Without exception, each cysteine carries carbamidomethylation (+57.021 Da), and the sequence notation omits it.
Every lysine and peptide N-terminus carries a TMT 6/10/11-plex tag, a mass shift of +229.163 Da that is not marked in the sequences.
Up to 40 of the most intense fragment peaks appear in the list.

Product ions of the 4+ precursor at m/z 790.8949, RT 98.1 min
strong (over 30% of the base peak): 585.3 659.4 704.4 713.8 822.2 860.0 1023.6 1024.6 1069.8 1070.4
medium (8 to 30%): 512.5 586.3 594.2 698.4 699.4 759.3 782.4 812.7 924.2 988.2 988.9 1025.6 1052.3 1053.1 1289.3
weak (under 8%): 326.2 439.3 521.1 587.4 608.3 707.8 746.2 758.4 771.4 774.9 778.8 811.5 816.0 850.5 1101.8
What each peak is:
y5 585.3
y6 698.4
y7 811.5
y9 1023.6
y9++ 512.5
y10++ 594.2
y19++ 1052.3
y20++ 1101.8
b3 608.3
b4 771.4
b13++ 816.0
b15++ 924.2
b16++ 988.2
b16+++ 659.4
b17++ 1069.8
b17+++ 713.8
b14-H2O++ 850.5
Putative peptide: SQYYSTVGGSHPHSEQYPDLLPLEAR, probability 90%
Formula: C138[13C]4H211N36[15N]O45
Cleavages seen: 11 of 25
Observed mass: 3159.550 Da

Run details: organism=Homo sapiens. Experimental condition: run type: fraction series; strain: Jurkat; material: cells; health: T-cell acute lymphoblastic leukemia cell line; time: 4 hours; tmt channels: vehicle (DMSO) x3, ALV1 1 µM, ALV2 1 µM; fraction: 4. The digestion used trypsin. Instrument and fragmentation method: Orbitrap Fusion Lumos, CID. Fragment m/z values are accurate only to about 0.5.